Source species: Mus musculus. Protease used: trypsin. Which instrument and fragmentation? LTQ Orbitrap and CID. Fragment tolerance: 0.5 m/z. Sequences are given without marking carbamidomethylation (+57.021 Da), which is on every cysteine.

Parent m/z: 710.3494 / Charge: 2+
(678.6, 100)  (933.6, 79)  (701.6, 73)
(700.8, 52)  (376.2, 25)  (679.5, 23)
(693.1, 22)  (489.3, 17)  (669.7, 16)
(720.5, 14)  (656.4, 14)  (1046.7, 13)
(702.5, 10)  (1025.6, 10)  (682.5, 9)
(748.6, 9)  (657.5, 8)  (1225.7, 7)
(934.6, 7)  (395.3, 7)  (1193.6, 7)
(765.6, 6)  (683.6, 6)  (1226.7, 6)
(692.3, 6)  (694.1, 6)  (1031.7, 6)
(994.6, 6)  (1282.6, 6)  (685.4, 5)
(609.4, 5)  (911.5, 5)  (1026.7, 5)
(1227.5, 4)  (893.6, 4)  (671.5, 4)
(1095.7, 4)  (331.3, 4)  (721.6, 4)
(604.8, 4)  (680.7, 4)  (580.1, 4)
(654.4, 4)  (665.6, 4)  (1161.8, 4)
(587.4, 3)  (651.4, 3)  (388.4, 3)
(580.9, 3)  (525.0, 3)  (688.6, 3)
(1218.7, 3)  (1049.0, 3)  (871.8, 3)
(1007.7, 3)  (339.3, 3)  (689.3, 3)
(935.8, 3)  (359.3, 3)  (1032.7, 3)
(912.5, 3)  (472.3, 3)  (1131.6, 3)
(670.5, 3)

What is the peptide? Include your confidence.
HGGSFTLPLDTM(ox)K
ID confidence: 99%

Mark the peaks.
precursor-H2O²⁺ 701.6 | y6 720.5 | b10 1025.6 | b7-H2O 682.5 | y11 1225.7 | y3 395.3 | y11 13C 1226.7 | y12 1282.6 | b10 13C 1026.7 | y6 13C 721.6 | b6 587.4 | b10-H2O 1007.7 | b4 339.3

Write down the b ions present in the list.
b4, b6 and b10.

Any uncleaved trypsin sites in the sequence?
The peptide contains none.